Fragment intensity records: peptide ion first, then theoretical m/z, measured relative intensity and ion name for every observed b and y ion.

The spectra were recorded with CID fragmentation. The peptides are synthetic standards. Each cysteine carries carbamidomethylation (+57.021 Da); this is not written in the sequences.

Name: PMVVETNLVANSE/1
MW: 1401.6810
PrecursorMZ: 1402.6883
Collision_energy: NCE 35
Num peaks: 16
427.237 8 b4
556.280 15 b5
632.325 1 y6
657.328 14 b6
746.368 3 y7
771.371 22 b7
847.416 6 y8
884.455 69 b8
976.458 6 y9
983.523 100 b9
1054.560 76 b10
1075.527 3 y10
1168.603 59 b11
1174.595 2 y11
1255.635 84 b12
1305.635 1 y12

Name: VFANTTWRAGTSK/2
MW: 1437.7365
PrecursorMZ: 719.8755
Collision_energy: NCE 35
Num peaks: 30
234.145 6 y2
247.144 17 b2
318.181 6 b3
335.193 5 y3
392.214 10 y4
432.224 4 b4
453.743 3 y8^2+
463.251 20 y5
488.754 3 b8^2+
504.267 7 y9^2+
533.272 5 b5
552.783 10 b10^2+
561.289 22 y10^2+
596.807 100 y11^2+
603.307 2 b11^2+
619.352 29 y6
634.320 3 b6
646.823 4 b12^2+
670.341 65 y12^2+
805.432 45 y7
820.399 2 b7
906.479 53 y8
976.500 25 b8
1007.527 30 y9
1047.537 15 b9
1104.558 16 b10
1121.570 27 y10
1192.607 41 y11
1205.606 17 b11
1292.638 10 b12

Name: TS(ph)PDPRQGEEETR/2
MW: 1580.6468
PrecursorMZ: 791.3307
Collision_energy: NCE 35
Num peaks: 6
276.167 2 y2
481.133 1 b4
551.268 100 y9^2+
657.308 14 y11^2+
720.316 40 y6
1101.528 2 y9

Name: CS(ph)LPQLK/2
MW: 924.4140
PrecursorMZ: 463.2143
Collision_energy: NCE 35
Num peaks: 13
147.113 9 y1
243.158 2 y4^2+
260.197 12 y2
299.700 1 y5^2+
328.036 10 b2
388.255 7 y3
441.120 13 b3
485.308 100 y4
538.173 1 b4
598.392 19 y5
666.232 4 b5
765.391 4 y6
779.316 4 b6

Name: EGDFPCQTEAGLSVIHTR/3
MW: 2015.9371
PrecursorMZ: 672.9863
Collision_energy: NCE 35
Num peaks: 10
413.226 1 y3
449.167 1 b4
526.310 3 y4
592.325 4 y11^2+
656.354 3 y12^2+
712.410 1 y6
736.370 7 y13^2+
784.896 100 y14^2+
858.430 5 y15^2+
915.944 2 y16^2+

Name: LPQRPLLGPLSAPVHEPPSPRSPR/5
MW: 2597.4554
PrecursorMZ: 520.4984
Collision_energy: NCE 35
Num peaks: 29
211.144 3 b2
339.203 1 b3
353.224 3 b6^2+
387.204 7 y10^3+
409.766 6 b7^2+
438.277 7 b8^2+
447.251 15 y8^2+
452.577 13 y12^3+
476.257 3 y13^3+
486.803 1 b9^2+
495.304 1 b4
505.267 13 y14^3+
511.773 4 y9^2+
543.345 7 b10^2+
569.330 6 b16^3+
575.313 22 y16^3+
580.302 9 y10^2+
594.320 25 y17^3+
622.380 100 b12^2+
629.836 1 y11^2+
632.015 4 y18^3+
678.363 19 y12^2+
705.441 3 b6
713.881 3 y13^2+
720.440 1 b14^2+
757.397 4 y14^2+
796.780 3 y22^3+
818.525 3 b7
875.546 3 b8

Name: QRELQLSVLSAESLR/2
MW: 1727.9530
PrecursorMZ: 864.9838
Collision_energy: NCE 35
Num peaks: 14
375.235 67 y3
662.347 67 y6
677.870 33 b12^2+
775.431 67 y7
800.954 100 y14^2+
961.531 100 y9
1067.621 33 b9
1074.615 100 y10
1202.674 67 y11
1225.690 33 b11
1315.758 67 y12
1354.733 100 b12
1444.801 67 y13
1554.849 33 b14